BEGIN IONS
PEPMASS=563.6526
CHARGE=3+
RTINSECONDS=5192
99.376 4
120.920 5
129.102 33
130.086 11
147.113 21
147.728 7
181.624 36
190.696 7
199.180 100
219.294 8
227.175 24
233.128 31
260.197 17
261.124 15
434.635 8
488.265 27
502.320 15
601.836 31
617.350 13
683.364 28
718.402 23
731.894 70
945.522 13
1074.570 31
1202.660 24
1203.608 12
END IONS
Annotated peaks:
129.102,y1-H2O
130.086,y1-NH3
147.113,y1
199.180,a2
227.175,b2
233.128,internal PY-CO
260.197,y2
261.124,internal PY
488.265,y12+++
502.320,y4
601.836,y10++
617.350,y5
683.364,y11++
718.402,y6
731.894,y12++
945.522,y8
1074.570,y9
1202.660,y10
Rank 1: LLPYKENLTDELLK
Conf.: very high
Modified residues: none | Chemical formula: C78H129N17O24 | Precursor error: -2.2 ppm | Intensity explained: 86% | Bonds covered: 10 of 13 | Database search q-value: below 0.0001 | Measured neutral mass: 1687.936 Da | Order taken from the database: N7-L8, E11-L12

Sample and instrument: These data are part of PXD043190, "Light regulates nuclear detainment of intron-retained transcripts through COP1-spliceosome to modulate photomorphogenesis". The specimen is from Arabidopsis thaliana. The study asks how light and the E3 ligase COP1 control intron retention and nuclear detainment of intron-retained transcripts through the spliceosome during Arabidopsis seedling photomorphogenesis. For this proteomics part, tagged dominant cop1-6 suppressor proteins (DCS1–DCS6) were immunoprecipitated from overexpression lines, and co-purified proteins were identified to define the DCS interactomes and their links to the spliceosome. Conditions of this sample: genotype: DCS2 overexpression (YFP tag); treatment: immunoprecipitation bait DCS2 (YFP tag). The digesting enzyme was trypsin. Spectra from Orbitrap Fusion, fragmentation method HCD.